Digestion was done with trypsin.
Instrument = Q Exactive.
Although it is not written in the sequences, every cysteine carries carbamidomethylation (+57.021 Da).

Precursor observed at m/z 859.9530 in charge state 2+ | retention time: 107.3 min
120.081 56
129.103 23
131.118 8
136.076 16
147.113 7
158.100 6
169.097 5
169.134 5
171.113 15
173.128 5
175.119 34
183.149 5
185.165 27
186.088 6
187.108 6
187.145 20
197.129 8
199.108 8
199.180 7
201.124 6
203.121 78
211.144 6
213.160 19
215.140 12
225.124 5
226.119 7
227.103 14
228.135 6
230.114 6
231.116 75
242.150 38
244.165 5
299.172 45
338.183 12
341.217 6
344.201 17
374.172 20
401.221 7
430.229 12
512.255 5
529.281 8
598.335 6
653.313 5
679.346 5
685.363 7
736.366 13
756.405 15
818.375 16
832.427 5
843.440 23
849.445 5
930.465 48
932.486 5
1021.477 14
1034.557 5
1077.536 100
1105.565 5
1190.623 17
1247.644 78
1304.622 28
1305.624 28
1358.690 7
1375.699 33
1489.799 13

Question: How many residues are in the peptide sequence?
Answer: Number of residues: 15.

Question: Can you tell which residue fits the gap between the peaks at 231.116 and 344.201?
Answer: A gap of 113.085 fits leucine or isoleucine (L/I), residue mass 113.084.

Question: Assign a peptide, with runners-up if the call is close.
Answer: MVLQGIFSSASFLYR
Estimated confidence: 0.99
Alternative assignments: none

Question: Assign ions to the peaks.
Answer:
* 120.081 = immonium F
* 136.076 = immonium Y
* 171.113 = internal GI
* 175.119 = y1+
* 185.165 = internal VL-CO
* 186.088 = internal QG
* 203.121 = a2+
* 213.160 = internal VL
* 231.116 = b2+
* 242.150 = internal LQ
* 299.172 = internal LQG
* 338.183 = y2+
* 341.217 = internal VLQ
* 344.201 = b3+
* 512.255 = b5-NH3+
* 529.281 = b5+
* 598.335 = y4+
* 679.346 = y12-H2O++
* 685.363 = y5+
* 756.405 = y6+
* 843.440 = y7+
* 930.465 = y8+
* 1077.536 = y9+
* 1190.623 = y10+
* 1247.644 = y11+
* 1375.699 = y12+

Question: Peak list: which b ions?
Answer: b2, b3 and b5.